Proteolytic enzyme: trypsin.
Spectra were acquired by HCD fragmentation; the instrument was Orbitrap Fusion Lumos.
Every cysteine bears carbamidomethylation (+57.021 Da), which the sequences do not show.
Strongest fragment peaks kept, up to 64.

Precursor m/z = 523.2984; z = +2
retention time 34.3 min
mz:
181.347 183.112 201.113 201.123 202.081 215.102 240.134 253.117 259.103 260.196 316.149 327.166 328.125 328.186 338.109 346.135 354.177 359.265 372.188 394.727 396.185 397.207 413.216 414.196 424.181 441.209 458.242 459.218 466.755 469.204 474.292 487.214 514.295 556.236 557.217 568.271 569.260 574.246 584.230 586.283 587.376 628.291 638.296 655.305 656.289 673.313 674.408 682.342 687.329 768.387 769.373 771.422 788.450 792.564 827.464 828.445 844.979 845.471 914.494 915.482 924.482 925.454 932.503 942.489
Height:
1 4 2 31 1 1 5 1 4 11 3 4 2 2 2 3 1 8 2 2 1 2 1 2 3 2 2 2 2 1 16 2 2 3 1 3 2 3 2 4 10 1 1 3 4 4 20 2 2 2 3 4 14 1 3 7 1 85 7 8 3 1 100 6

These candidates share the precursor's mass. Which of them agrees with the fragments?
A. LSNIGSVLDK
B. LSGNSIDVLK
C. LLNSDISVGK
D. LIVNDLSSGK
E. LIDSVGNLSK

B
Matched b and y ions by option: 5 for A, 14 for B, 2 for C, 2 for D and 2 for E.

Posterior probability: 99%
Peak identities:
| m/z | ion |
|---|---|
| 932.50 | y9 |
| 845.47 | y8 |
| 201.12 | b2 |
| 674.41 | y6 |
| 474.29 | y4 |
| 788.45 | y7 |
| 260.20 | y2 |
| 587.38 | y5 |
| 359.27 | y3 |
| 915.48 | y9-NH3 |
| 828.45 | y8-NH3 |
| 914.49 | y9-H2O |
| 240.13 | b3-H2O |
| 259.10 | internal SGN |
| 771.42 | y7-NH3 |
| 183.11 | b2-H2O |
| 346.14 | internal SGNS |
| 827.46 | y8-H2O |
| 769.37 | b8-NH3 |
| 316.15 | internal SID |
| 514.30 | precursor-H2O²⁺ |
| 687.33 | b7 |
| 328.19 | internal IDV |
| 459.22 | b5 |
| 458.24 | y9-NH3²⁺ |
| 441.21 | b5-H2O |
| 394.73 | y7²⁺ |
| 768.39 | b8-H2O |
| 372.19 | b4 |
| 466.76 | y9²⁺ |
| 215.10 | internal DV |
| 354.18 | b4-H2O |
| 202.08 | internal NS |